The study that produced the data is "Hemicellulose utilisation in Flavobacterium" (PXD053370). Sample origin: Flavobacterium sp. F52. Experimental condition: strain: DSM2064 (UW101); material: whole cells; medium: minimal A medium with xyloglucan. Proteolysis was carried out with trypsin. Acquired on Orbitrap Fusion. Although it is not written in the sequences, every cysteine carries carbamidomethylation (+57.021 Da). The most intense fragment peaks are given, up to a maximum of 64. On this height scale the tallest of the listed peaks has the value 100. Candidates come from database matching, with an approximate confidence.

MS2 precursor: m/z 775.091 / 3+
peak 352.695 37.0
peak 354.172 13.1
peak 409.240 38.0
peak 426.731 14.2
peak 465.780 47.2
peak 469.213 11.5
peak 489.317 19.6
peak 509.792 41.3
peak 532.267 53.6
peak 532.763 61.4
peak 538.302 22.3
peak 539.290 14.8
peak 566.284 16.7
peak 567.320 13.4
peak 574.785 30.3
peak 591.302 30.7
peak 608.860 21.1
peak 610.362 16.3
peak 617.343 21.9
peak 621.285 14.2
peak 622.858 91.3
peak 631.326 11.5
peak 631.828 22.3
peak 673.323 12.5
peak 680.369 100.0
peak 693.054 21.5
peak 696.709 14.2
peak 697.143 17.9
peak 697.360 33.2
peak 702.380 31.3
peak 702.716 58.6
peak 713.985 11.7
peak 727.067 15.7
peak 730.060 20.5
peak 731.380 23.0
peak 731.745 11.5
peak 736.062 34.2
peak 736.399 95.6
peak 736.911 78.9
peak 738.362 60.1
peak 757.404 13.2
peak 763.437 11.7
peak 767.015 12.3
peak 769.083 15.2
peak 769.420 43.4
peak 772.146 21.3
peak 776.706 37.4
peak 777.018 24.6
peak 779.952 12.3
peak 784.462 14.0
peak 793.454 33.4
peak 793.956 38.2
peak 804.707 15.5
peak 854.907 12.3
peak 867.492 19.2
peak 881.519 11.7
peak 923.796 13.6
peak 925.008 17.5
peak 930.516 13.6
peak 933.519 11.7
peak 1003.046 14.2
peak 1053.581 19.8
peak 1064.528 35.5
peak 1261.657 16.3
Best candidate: RPEIAHLISGGLDLIFDKETV
Est. probability: 90%
Other possibilities: none found
Modifications: none
Elemental formula: C105H171N27O32
Theoretical neutral mass: 2322.2583 Da
Cleavages seen: 9 of 20
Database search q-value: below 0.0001
Stretches of unproven order: R1-A5, S9-L12, D17-V21
Matched peaks:
591.302 y5
738.362 y6 +F
697.360 y13++
567.320 b5
352.695 b6++ +H
409.240 b7++ +L
465.780 b8++ +I
622.858 b12++
680.369 b13++ +D
736.911 b14++ +L
793.454 b15++ +I
784.462 b15-H2O++
769.083 precursor-H2O+++
769.420 precursor-NH3+++
793.956 b15++ isotope